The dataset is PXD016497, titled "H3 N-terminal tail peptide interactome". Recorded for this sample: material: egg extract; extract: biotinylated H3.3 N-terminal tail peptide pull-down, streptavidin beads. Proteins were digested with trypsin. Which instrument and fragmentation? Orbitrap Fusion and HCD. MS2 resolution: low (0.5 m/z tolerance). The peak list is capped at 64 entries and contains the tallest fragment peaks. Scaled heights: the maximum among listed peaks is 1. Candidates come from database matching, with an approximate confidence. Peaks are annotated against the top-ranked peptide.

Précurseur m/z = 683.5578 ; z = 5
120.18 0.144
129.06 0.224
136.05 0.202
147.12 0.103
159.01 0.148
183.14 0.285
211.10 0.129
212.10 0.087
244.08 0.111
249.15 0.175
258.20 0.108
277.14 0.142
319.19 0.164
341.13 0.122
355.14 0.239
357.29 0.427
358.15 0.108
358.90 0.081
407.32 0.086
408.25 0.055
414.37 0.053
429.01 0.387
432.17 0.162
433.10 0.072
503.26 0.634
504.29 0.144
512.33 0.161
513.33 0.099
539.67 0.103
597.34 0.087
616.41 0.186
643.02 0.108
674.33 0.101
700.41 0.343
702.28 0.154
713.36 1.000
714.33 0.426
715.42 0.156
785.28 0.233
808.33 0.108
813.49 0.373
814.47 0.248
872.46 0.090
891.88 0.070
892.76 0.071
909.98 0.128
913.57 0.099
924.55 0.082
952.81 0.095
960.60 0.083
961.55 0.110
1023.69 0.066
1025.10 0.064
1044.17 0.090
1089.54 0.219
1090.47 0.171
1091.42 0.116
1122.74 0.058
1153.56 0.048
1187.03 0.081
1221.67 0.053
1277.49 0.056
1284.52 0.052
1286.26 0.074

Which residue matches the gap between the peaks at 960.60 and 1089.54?
The separation is 128.94, consistent with glutamate (E) at residue mass 129.04.

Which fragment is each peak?
y7: 713.36
y5: 503.26
y7(2+): 357.29
y7 isotope: 714.33
b7: 813.49
b6: 700.41
b7 isotope: 814.47
a1: 129.06
b9: 1089.54
y6: 616.41
b9 isotope: 1090.47
y3: 319.19
y4: 432.17
b4: 512.33
Imm-W: 159.01
Imm-F: 120.18
y5 isotope: 504.29
a2: 258.20
y9: 913.57
b7(2+): 407.32
b8: 960.60
y25(3+): 924.55
b20(2+): 1187.03
y11-18: 1153.56

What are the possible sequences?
{"RELLMGIFEMGWEKPSPIQEESIPIALSGR": "firm"}

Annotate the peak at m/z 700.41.
The peak at m/z 700.41 comes from b6, that is, the first 6 residues (RELLMG), charge 1+.